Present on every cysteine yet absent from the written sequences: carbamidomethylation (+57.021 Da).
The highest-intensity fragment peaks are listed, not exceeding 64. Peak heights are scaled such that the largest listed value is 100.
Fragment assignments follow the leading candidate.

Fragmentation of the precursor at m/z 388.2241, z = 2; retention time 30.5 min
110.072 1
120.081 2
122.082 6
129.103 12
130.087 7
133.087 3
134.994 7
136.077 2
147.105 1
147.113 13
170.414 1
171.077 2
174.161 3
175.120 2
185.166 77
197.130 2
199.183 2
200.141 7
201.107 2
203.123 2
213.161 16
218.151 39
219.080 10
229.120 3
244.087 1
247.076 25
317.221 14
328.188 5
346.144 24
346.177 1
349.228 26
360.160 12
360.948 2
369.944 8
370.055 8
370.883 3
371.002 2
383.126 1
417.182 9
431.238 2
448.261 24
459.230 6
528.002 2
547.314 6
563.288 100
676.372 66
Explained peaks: 147.113 = y1; 218.151 = y2; 317.221 = y3; 448.261 = y4; 563.288 = y5; 676.372 = y6; 213.161 = b2; 328.188 = b3; 459.230 = b4; 129.103 = y1-18; 130.087 = y1-17; 200.141 = y2-18; 431.238 = y4-17; 185.166 = a2; 219.080 = int DM-28; 229.120 = int LD; 247.076 = int DM; 346.144 = int DMV; 360.160 = int LDM; 417.182 = int DMVA
Peptide call: VLDMVAK
Certainty: 99%
Monoisotopic mass: 774.4310 Da
Mass error: +3.5 ppm
Explained intensity: 83%
Protein: F-box only protein 34 (FBXO34, Q9NWN3)
Protein's organism: Homo sapiens
Neutral mass: 774.434 Da

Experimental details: Sample organism: Homo sapiens. Peptides were generated by digestion with trypsin. Fragmentation was done with HCD.